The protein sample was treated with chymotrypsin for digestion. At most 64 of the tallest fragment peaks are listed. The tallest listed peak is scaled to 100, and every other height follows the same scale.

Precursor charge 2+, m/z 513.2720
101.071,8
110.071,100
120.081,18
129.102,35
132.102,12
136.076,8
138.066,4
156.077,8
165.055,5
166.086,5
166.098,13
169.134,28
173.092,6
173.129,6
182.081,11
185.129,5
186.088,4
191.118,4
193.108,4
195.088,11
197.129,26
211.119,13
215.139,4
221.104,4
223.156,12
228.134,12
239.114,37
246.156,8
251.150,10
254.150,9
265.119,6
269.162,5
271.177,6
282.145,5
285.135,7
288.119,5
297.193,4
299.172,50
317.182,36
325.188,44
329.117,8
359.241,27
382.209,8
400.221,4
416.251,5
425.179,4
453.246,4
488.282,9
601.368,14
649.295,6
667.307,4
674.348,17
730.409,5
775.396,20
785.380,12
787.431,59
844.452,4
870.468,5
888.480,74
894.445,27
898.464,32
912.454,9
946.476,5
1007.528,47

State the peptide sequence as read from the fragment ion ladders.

A neutral mass of 1024.529 Da follows from the precursor at m/z 513.2720 with charge 2+.

Series: y; read from: C-terminus; start: water plus a proton (19.018):
y1 132.102: +113.084 = L/I
y3 359.241: +227.139 = a gap that may be A + R, or L/I + N, or Q + V (this step gives no order)
y4 488.282: +129.041 = E
y5 601.368: +113.086 = L/I
y6 730.409: +129.041 = E
y7 787.431: +57.022 = G
y8 888.480: +101.049 = T
The last y ion falls 137.06 short of MH+, which corresponds to H

b series, N-terminal residue first, counted from a proton (1.007):
b2 239.114: +238.107 = a gap that may be H + T (this step gives no order)
b? 425.179: +186.065 = a gap that may be W, or A + D, or E + G (this step gives no order)
b? 667.307: +242.128 = a gap that may be E + L/I, or K + N (this step gives no order)
b? 894.445: +227.138 = a gap that may be A + R, or L/I + N, or Q + V (this step gives no order)
How far from the last b ion to MH+ minus water? 113.08 = L/I

Partial sequence: HTGELE{227.138}L. Each L may be isoleucine.

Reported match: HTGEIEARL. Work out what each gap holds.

227.138 = AR (calculated 227.138)
Calculated mass 1024.530 Da; observed 1024.529 Da.

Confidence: 0.99
Annotated peaks: y1 at 132.102 | y3 at 359.241 | y4 at 488.282 | y5 at 601.368 | y6 at 730.409 | y7 at 787.431 | y8 at 888.480 | b2 at 239.114 | b4 at 425.179 | b6 at 667.307 | b8 at 894.445 | y2-NH3 at 271.177 | y8-H2O at 870.468 | b2-H2O at 221.104 | b6-H2O at 649.295 | a2 at 211.119 | TGE internal at 288.119 | Imm-H at 110.071